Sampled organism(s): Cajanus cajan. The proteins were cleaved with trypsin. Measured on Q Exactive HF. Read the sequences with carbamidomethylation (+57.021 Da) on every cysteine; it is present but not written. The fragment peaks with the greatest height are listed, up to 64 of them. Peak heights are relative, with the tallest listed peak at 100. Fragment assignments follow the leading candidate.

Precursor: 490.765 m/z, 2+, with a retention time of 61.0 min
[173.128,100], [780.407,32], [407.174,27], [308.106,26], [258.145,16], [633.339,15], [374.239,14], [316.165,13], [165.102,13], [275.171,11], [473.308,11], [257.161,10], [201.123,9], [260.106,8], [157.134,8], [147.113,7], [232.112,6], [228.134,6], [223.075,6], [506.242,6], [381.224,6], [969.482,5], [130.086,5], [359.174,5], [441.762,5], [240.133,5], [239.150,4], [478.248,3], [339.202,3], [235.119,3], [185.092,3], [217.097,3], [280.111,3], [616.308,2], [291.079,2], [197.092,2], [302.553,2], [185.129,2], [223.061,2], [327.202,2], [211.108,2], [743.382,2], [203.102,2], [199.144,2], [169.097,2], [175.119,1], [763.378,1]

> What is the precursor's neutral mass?
That works out to 979.515 Da: (m/z − 1.00728) × 2.

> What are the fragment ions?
[(173.128, "a2"), (780.407, "y6"), (407.174, "internal-FCV"), (308.106, "internal-FC"), (258.145, "y2-17"), (633.339, "y5"), (374.239, "y3"), (275.171, "y2"), (473.308, "y4"), (257.161, "y2-18"), (201.123, "b2"), (260.106, "internal-CV"), (147.113, "y1"), (232.112, "internal-CV-28"), (228.134, "internal-VQ"), (506.242, "internal-FCVV"), (130.086, "y1-17"), (359.174, "internal-CVV"), (280.111, "internal-FC-28"), (616.308, "y5-17"), (327.202, "internal-VVQ"), (199.144, "internal-VV"), (763.378, "y6-17")]

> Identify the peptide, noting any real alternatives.
SIFCVVQK
Estimated probability: 99%

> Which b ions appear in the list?
b2.

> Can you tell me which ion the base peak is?
At m/z 173.128: a2, corresponding to the first 2 residues (SI), charge 1+, minus CO.

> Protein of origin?
Co-chaperone protein p23 (KK1_027229, A0A151S880), residues 73 to 80; the same sequence is also encoded elsewhere (other genes: 1).

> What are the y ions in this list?
y1, y2, y3, y4, y5 and y6.